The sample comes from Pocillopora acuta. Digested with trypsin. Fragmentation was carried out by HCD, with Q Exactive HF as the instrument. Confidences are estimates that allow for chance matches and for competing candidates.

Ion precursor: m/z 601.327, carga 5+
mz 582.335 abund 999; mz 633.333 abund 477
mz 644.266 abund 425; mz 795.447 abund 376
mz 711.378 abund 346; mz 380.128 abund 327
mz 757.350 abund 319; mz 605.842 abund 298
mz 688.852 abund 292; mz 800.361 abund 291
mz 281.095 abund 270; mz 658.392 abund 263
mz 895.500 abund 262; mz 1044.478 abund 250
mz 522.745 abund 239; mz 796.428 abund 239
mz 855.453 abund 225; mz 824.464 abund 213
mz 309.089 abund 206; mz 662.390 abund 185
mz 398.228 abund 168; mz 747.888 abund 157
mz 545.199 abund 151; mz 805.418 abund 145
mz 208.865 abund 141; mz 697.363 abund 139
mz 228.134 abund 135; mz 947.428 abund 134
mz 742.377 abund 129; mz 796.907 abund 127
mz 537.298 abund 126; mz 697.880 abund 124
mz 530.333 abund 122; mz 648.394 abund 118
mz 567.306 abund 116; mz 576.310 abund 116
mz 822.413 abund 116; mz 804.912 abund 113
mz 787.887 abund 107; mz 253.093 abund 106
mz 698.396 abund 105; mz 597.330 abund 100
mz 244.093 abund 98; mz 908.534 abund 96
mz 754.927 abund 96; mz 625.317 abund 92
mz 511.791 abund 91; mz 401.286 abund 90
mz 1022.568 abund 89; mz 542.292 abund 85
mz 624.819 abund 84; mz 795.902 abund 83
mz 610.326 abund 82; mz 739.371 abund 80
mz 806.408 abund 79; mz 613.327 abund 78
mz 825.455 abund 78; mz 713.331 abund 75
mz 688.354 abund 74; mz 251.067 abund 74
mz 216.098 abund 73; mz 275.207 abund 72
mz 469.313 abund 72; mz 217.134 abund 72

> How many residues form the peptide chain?
Number of residues: 26.

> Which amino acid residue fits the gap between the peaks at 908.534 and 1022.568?
Observed difference: 114.034. Matching residue: asparagine (N). Residue mass: 114.043.

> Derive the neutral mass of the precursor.
(m/z − 1.00728) × 5 = 3001.599 Da.

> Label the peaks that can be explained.
y6 2+ at 398.228, y3 at 401.286, int(LKLN) at 469.313, y8 2+ at 511.791, y4 at 530.333, b15 3+ at 537.298, b5 at 542.292, y9-H2O 2+ at 567.306, y9 2+ at 576.310, b11-NH3 2+ at 597.330, b11 2+ at 605.842, b6 at 613.327, y5 at 658.392, b12 2+ at 662.390, y11-NH3 2+ at 688.852, y11 2+ at 697.363, b7 at 742.377, y12 2+ at 747.888, b14 2+ at 754.927, y6 at 795.447, y13-H2O 2+ at 795.902, b15-H2O 2+ at 796.428, y13 2+ at 804.912, y13 2+ isotope at 805.418, b8 at 855.453, y7 at 908.534, y8 at 1022.568

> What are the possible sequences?
1. GKLNEAELKLNLANTQ[Deamidated]IENLHQELLR (probable)
2. GKLNEAELKLNLANTQIENLHQELLR at M+1 (outside chance)
Either deamidation, or the instrument picked a heavier isotope.

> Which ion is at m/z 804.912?
The peak at m/z 804.912 is y13 2+: the last 13 residues (NTQIENLHQELLR), charge 2+.

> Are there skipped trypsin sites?
Total missed: 2 (after K2 and K9).

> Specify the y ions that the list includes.
y3, y4, y5, y6, y7, y8, y9, y11, y12 and y13.